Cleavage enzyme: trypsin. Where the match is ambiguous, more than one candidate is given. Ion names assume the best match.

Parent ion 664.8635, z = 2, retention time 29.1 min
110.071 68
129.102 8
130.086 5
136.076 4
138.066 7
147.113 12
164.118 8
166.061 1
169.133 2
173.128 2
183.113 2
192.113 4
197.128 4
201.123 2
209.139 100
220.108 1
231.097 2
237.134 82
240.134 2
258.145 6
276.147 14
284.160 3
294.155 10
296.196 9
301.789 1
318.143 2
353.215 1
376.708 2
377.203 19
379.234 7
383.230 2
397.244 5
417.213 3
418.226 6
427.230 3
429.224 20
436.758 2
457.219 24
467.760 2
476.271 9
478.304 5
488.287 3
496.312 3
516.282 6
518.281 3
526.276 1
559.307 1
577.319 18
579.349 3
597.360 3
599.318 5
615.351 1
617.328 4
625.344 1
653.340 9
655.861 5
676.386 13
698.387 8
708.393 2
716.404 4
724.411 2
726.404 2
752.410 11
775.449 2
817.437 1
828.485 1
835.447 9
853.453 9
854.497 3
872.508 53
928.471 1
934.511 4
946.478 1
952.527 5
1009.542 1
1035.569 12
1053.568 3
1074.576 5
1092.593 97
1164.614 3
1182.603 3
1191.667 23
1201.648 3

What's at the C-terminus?
Lysine (K).

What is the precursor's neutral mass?
1327.712 Da, where the mass equals 2 times (m/z − 1.00728).

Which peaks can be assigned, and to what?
[(147.113, "y1 +K"), (377.203, "y3 +TE"), (476.271, "y4 +V"), (577.319, "y5 +T"), (676.386, "y6 +V"), (775.449, "y7 +V"), (872.508, "y8 +P"), (436.758, "y8(2+)"), (1035.569, "y9 +Y"), (1092.593, "y10 +G"), (1191.667, "y11 +V"), (237.134, "b2 +HV"), (294.155, "b3 +G"), (457.219, "b4 +Y"), (653.340, "b6 +PV"), (752.410, "b7 +V"), (376.708, "b7(2+)"), (853.453, "b8 +T"), (427.230, "b8(2+)"), (952.527, "b9 +V"), (1053.568, "b10 +T"), (1182.603, "b11 +E"), (129.102, "y1-18"), (130.086, "y1-17"), (258.145, "y2-18"), (559.307, "y5-18"), (854.497, "y8-18"), (1074.576, "y10-18"), (276.147, "b3-18"), (835.447, "b8-18"), (418.226, "b8-18(2+)"), (934.511, "b9-18"), (467.760, "b9-18(2+)"), (1164.614, "b11-18"), (209.139, "a2"), (429.224, "a4"), (625.344, "a6"), (724.411, "a7"), (655.861, "parent-18(2+)"), (169.133, "int. PV-28"), (173.128, "int. VT-28"), (183.113, "int. VT-18"), (197.128, "int. PV"), (201.123, "int. VT"), (231.097, "int. TE"), (296.196, "int. PVV"), (318.143, "int. GYP"), (397.244, "int. PVVT"), (417.213, "int. VGYP"), (496.312, "int. PVVTV"), (597.360, "int. PVVTVT"), (110.071, "immonium H"), (136.076, "immonium Y")]

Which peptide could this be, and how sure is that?
HVGYPVVTVTEK 0.99

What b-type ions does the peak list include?
b2, b3, b4, b6, b7, b8, b9, b10 and b11.

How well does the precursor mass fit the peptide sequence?
From the calculated m/z, 664.8641, an error of -0.9 ppm follows.

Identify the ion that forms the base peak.
mz=209.139; ion=a2; description=the first 2 residues (HV), charge 1+, minus CO

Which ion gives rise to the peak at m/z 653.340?
mz=653.340; ion=b6; description=the first 6 residues (HVGYPV), charge 1+